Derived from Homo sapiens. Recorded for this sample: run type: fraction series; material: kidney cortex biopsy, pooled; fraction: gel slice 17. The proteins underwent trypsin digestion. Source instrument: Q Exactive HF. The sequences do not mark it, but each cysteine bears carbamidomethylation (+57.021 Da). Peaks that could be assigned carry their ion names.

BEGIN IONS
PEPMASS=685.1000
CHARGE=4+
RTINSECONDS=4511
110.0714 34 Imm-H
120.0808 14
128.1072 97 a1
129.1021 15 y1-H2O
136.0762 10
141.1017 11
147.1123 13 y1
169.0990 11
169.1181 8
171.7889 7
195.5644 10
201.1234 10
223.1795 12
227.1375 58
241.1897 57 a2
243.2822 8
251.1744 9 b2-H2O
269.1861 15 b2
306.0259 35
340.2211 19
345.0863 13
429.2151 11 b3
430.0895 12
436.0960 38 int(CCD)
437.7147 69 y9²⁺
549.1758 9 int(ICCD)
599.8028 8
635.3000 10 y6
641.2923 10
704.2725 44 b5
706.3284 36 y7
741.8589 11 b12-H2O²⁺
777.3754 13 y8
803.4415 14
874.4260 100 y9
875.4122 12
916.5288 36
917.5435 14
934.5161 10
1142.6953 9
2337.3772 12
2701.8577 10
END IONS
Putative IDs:
#1 [+42.0106]-LICCDILDVLDKHLIPAANTGESK 40%